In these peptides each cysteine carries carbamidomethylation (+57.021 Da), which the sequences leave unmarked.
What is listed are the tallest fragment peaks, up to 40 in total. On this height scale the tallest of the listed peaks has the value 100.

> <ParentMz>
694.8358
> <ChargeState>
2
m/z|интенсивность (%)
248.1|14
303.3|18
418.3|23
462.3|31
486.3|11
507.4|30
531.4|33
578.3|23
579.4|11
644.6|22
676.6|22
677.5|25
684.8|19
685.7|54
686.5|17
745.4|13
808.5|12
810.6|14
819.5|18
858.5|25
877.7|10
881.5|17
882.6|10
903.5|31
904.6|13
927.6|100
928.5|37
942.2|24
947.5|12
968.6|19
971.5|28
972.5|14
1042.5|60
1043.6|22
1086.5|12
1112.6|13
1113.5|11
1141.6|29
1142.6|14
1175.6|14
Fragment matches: 303.3 -> y2 +QR, 418.3 -> y3 +D, 531.4 -> y4 +L, 644.6 -> y5 +L, 927.6 -> y7 +PW, 1042.5 -> y8 +D, 1141.6 -> y9 +V, 248.1 -> b2 +SC, 462.3 -> b4 +VD, 745.4 -> b6 +PW, 858.5 -> b7 +L, 971.5 -> b8 +L, 1086.5 -> b9 +D, 685.7 -> precursor-H2O^2+, 928.5 -> y7 13C, 972.5 -> b8 13C, 1043.6 -> y8 13C, 1142.6 -> y9 13C
Sequence: SCVDPWLLDQR, probability 0.99
Calculated mass: 1387.6554 Da | Precursor error: +1.2 ppm | Intensity explained: 59% | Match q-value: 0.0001 | Neutral mass: 1387.657 Da | Order not shown by the fragments: S1-C2, P5-W6, Q10-R11

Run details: The sample was taken from Magallana gigas. Sample conditions: material: gill mitochondria; extract: phosphoprotein-enriched mitochondrial proteins. Cleaved with trypsin. The fragment scans are low resolution (about ±0.5 m/z).